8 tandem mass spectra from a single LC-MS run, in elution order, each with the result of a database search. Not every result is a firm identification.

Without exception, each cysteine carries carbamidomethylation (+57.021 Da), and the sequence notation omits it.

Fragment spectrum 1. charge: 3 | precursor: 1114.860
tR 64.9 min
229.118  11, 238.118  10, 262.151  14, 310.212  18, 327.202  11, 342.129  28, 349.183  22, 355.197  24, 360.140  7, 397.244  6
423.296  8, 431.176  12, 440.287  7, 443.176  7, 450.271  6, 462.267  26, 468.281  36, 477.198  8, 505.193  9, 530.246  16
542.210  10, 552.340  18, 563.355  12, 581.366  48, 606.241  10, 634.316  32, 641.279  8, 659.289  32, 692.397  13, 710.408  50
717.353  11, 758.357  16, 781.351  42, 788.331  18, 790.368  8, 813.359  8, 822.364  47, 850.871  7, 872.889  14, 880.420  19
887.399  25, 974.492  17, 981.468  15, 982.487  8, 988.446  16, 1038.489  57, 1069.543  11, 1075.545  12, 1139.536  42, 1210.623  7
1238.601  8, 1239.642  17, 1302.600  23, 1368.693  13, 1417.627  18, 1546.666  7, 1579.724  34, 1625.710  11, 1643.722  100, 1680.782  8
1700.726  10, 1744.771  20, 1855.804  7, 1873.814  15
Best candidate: ASPVLLEPMMAVEVETPEDYTGTVM[Oxidation]GDLSSR via the M+2 peak - confident, 99%
Interpreted peaks: {"y2": 262.151, "y3": 349.183, "y4": 462.267, "y6": 634.316, "y7": 781.351, "y8": 880.420, "y9": 981.468, "y10": 1038.489, "y11": 1139.536, "y12": 1302.600, "y13": 1417.627, "y14": 1546.666, "y15": 1643.722, "y15²⁺": 822.364, "y16": 1744.771, "y16²⁺": 872.889, "y17": 1873.814, "b4": 355.197, "b5": 468.281, "b6": 581.366, "b7": 710.408, "b10": 1069.543, "b12": 1239.642, "b13": 1368.693, "y7-CH4SO": 717.353, "y10-CH4SO": 974.492, "y11-CH4SO": 1075.545, "y12-CH4SO": 1238.601, "y15-CH4SO": 1579.724, "y15-H2O": 1625.710, "y15-CH4SO²⁺": 790.368, "y15-H2O²⁺": 813.359, "y16-CH4SO": 1680.782, "y17-H2O": 1855.804, "b3-H2O": 238.118, "b5-H2O": 450.271, "b6-H2O": 563.355, "b7-H2O": 692.397, "a4": 327.202, "a5": 440.287, "internal VE": 229.118, "internal PVL": 310.212, "internal PED": 342.129, "internal PMM": 360.140, "internal SPVL": 397.244, "internal PVLL": 423.296, "internal PMMA": 431.176, "internal TPED": 443.176, "internal PEDY": 505.193, "internal PMMAV": 530.246, "internal PVLLE": 552.340, "internal PEDYT": 606.241, "internal PMMAVE": 659.289}

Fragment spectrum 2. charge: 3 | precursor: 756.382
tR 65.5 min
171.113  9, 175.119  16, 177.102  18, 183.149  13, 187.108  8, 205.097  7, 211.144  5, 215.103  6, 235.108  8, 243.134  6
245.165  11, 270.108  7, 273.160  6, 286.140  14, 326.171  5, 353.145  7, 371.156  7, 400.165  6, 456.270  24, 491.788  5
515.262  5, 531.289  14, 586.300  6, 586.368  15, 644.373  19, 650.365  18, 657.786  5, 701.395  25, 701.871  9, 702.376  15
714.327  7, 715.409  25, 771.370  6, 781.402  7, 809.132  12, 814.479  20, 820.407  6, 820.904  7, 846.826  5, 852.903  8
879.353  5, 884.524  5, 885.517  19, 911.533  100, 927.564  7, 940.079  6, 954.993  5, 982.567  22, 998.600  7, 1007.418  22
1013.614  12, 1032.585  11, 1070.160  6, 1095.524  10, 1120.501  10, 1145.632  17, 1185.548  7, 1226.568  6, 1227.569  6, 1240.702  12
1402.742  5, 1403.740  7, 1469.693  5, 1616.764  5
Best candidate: DVLMESGM[Oxidation]AGLYAPIDLNIAR via the M+2 peak - leaning, 65%; DVLM[Oxidation]ESGMAGLYAPIDLNIAR via the M+2 peak - doubtful, 35%
Interpreted peaks, taking the likeliest candidate: {"y1": 175.119, "y5": 586.368, "y6": 701.395, "y7": 814.479, "y8": 911.533, "y8²⁺": 456.270, "y9": 982.567, "y9²⁺": 491.788, "y10": 1145.632, "b2": 215.103, "b8": 879.353, "b10": 1007.418, "b11": 1120.501, "y11-H2O": 1240.702, "a2": 187.108, "internal GL": 171.113, "internal PI-CO": 183.149, "internal PI": 211.144, "internal YA": 235.108, "internal PID": 326.171}

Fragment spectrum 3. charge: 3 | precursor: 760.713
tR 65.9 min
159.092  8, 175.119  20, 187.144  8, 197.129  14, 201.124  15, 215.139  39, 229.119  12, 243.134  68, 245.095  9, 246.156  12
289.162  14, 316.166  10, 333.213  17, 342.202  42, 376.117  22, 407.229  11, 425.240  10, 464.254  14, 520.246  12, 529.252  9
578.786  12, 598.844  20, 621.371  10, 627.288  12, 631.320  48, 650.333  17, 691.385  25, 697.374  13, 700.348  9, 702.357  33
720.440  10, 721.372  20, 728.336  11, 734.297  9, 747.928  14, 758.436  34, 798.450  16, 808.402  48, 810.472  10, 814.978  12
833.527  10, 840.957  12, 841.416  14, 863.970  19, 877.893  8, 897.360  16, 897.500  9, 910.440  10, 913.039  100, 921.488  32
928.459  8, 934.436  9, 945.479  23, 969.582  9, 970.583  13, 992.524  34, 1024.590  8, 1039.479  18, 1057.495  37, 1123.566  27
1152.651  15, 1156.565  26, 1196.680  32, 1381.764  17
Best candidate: FHQDVTLSEVMALSAWMSVK via the M+1 peak - confident, 99%
Interpreted peaks: {"y3": 333.213, "y4": 464.254, "y5": 650.333, "y6": 721.372, "y7": 808.402, "y8": 921.488, "y9": 992.524, "y10": 1123.566, "b5": 627.288, "b6": 728.336, "b7": 841.416, "b8": 928.459, "b9": 1057.495, "b9²⁺": 529.252, "b10": 1156.565, "b10²⁺": 578.786, "b8-H2O": 910.440, "b9-H2O": 1039.479, "b9-H2O²⁺": 520.246, "immonium W": 159.092}

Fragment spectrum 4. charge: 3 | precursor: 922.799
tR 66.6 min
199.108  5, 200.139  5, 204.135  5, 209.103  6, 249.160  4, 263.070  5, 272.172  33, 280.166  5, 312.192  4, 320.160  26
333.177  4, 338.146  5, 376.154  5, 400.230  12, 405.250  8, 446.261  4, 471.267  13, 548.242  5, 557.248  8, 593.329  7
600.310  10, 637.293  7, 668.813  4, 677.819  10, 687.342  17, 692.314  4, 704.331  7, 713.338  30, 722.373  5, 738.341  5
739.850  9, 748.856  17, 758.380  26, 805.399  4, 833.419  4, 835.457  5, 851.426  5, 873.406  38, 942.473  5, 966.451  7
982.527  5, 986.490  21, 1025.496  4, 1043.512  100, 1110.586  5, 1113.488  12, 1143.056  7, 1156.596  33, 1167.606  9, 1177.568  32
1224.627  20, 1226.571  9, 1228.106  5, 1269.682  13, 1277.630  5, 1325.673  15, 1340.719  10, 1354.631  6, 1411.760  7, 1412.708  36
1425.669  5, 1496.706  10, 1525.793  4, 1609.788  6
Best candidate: AHEIDATLDM[Oxidation]LQAALLGLDASEAQPR via the M+1 peak - confident, 99%
Interpreted peaks: {"y2": 272.172, "y3": 400.230, "y4": 471.267, "y5": 600.310, "y6": 687.342, "y7": 758.380, "y8": 873.406, "y9": 986.490, "y10": 1043.512, "y11": 1156.596, "y12": 1269.682, "y13": 1340.719, "y14": 1411.760, "b2": 209.103, "b3": 338.146, "b6": 637.293, "b7": 738.341, "b8": 851.426, "b9": 966.451, "b10": 1113.488, "b10²⁺": 557.248, "b11": 1226.571, "b12": 1354.631, "b12²⁺": 677.819, "b13": 1425.669, "b13²⁺": 713.338, "b14": 1496.706, "b14²⁺": 748.856, "b15": 1609.788, "b15²⁺": 805.399, "y10-H2O": 1025.496, "b5-H2O": 548.242, "b8-H2O": 833.419, "b12-H2O²⁺": 668.813, "b13-H2O²⁺": 704.331, "b14-H2O²⁺": 739.850, "internal DM[Oxidation]": 263.070, "internal LDM[Oxidation]": 376.154}

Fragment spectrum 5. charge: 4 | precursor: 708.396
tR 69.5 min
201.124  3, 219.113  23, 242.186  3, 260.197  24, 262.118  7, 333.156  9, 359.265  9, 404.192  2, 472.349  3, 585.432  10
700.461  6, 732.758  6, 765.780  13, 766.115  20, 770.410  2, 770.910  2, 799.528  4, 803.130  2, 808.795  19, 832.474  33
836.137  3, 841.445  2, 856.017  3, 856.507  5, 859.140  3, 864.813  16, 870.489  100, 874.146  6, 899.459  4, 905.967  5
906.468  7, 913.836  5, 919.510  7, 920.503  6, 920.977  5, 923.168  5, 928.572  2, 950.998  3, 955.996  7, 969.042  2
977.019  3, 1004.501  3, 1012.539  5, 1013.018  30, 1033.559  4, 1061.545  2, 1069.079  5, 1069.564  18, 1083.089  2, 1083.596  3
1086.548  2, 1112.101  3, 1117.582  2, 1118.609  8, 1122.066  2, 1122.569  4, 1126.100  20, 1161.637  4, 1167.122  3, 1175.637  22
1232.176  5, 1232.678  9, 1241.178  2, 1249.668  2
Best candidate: AFNAEVTLRDIERLEAAEVDLLVLK via the M+3 peak - confident, 99%
Interpreted peaks: {"y2": 260.197, "y3": 359.265, "y4": 472.349, "y5": 585.432, "y6": 700.461, "y7": 799.528, "y8": 928.572, "y19³⁺": 732.758, "y20³⁺": 765.780, "y21³⁺": 808.795, "y22³⁺": 832.474, "y23³⁺": 870.489, "y24³⁺": 919.510, "b2": 219.113, "b3": 333.156, "b4": 404.192, "b20²⁺": 1122.066, "y2-H2O": 242.186, "b16-H2O²⁺": 905.967, "b16-NH3²⁺": 906.468, "internal VT": 201.124, "internal FN": 262.118, "y20³⁺+i": 766.115, "b20²⁺+i": 1122.569}

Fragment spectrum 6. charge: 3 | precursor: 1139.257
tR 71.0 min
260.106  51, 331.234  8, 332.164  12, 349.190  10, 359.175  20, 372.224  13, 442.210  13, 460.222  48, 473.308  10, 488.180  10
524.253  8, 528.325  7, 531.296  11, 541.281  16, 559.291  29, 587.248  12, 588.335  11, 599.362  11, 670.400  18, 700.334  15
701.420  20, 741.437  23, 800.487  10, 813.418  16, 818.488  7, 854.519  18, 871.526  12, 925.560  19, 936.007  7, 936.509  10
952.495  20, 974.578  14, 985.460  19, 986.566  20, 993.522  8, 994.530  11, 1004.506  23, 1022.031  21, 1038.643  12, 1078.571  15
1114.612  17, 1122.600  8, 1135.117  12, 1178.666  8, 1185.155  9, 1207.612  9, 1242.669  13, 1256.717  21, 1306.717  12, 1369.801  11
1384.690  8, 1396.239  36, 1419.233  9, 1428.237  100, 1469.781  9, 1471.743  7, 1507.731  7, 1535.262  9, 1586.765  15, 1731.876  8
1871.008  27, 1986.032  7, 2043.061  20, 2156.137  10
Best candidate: TVMQVPAGM[Oxidation]DVLLGN[Deamidated]GSDEIISMLALAAARPGAK via the M+2 peak - fairly confident, 90%
Interpreted peaks: {"y4": 372.224, "y5": 528.325, "y6": 599.362, "y7": 670.400, "y8": 741.437, "y9": 854.519, "y10": 925.560, "y11": 1038.643, "y13": 1256.717, "y14": 1369.801, "y19": 1871.008, "y19²⁺": 936.007, "y20": 1986.032, "y20²⁺": 993.522, "y21": 2043.061, "y21²⁺": 1022.031, "y22": 2156.137, "y22²⁺": 1078.571, "y23²⁺": 1135.117, "y29²⁺": 1428.237, "b3": 332.164, "b4": 460.222, "b5": 559.291, "y29-CH4SO²⁺": 1396.239, "y29-H2O²⁺": 1419.233, "b4-H2O": 442.210, "b5-H2O": 541.281, "a5": 531.296, "internal MQ": 260.106, "internal VMQ": 359.175, "internal PAGM[Oxidation]D": 488.180, "internal PAGM[Oxidation]DV": 587.248, "y19²⁺+i": 936.509}

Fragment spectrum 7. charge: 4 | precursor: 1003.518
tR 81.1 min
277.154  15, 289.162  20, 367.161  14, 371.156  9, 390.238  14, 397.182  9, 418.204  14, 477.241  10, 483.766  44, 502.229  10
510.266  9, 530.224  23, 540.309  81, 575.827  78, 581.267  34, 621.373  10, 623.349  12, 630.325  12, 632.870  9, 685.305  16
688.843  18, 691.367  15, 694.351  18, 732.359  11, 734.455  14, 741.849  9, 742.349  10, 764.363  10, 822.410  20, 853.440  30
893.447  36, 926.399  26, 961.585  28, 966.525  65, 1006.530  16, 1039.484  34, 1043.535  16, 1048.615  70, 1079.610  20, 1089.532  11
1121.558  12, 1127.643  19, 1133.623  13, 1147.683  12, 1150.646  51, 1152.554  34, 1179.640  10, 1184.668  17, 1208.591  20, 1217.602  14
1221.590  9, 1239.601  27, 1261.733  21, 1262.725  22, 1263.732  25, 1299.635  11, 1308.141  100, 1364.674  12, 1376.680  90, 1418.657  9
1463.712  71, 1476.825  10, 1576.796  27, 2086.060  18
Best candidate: NPNITLAELLALMPGPDYPGGGQIISPASDIAQIYEGGR via the M+2 peak - confident, 99%
Interpreted peaks: {"y3": 289.162, "y4": 418.204, "y5": 581.267, "y6": 694.351, "y7": 822.410, "y8": 893.447, "y9": 1006.530, "y10": 1121.558, "y11": 1208.591, "y13": 1376.680, "y13²⁺": 688.843, "y14": 1463.712, "y14²⁺": 732.359, "y15": 1576.796, "y21": 2086.060, "y21²⁺": 1043.535, "y26²⁺": 1308.141, "b8": 853.440, "b9": 966.525, "b10": 1079.610, "b11": 1150.646, "b12": 1263.732, "y26-NH3²⁺": 1299.635, "b11-NH3": 1133.623, "internal IY": 277.154, "internal PGPD": 367.161, "internal PASD": 371.156, "internal PGGGQ": 397.182, "internal PGGGQI": 510.266, "internal PGPDY": 530.224}

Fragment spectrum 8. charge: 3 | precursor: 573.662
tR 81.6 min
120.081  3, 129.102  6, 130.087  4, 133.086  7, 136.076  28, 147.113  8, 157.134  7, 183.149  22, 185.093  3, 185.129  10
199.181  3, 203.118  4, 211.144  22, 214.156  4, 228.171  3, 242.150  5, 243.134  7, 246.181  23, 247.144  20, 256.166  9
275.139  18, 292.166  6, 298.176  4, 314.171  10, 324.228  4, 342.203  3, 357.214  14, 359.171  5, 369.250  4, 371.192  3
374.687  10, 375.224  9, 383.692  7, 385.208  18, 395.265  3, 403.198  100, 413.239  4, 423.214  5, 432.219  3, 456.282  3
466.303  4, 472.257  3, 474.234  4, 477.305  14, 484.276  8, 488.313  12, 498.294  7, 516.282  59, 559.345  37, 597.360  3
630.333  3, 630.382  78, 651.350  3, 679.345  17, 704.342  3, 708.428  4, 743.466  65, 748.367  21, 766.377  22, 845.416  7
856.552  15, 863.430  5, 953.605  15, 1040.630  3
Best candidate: [Delta:H(2)C(2)]-TFQLYSPLIAAIEVK - fairly confident, 90%
Interpreted peaks: {"y1": 147.113, "y2": 246.181, "y3": 375.224, "y5": 559.345, "y6": 630.382, "y7": 743.466, "y8": 856.552, "y9": 953.605, "y9²⁺": 477.305, "y10": 1040.630, "b2": 275.139, "b3": 403.198, "b4": 516.282, "b5": 679.345, "b6": 766.377, "b7": 863.430, "y1-H2O": 129.102, "y1-NH3": 130.087, "y2-H2O": 228.171, "y3-H2O": 357.214, "b6-H2O": 748.367, "b7-H2O": 845.416, "a2": 247.144, "a5": 651.350, "internal IA-CO": 157.134, "internal PL-CO": 183.149, "internal SP": 185.093, "internal IA": 185.129, "internal PL": 211.144, "internal QL-CO": 214.156, "internal QL": 242.150, "internal IE": 243.134, "internal IAA": 256.166, "internal SPL": 298.176, "internal AIE": 314.171, "internal PLI": 324.228, "internal IEV": 342.203, "internal LIAA": 369.250, "internal AAIE": 385.208, "internal PLIA": 395.265, "internal AIEV": 413.239, "internal PLIAA": 466.303, "immonium F": 120.081, "immonium Y": 136.076}

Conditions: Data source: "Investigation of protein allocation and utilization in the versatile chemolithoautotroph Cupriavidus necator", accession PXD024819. Species: Cupriavidus necator H16. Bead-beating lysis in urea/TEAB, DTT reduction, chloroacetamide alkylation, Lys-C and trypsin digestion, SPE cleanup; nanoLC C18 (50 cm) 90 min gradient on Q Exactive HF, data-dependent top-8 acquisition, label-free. Conditions of this sample: strain: H16 (DSM 428); genome: GCA_000009285.2; material: whole cells; setting: chemostat steady state; medium: minimal medium, ammonium limitation (fructose carbon source); dilution rate: 0.25 per hour. Cleavage enzyme: trypsin. Acquisition details: instrument Q Exactive HF, fragmentation HCD.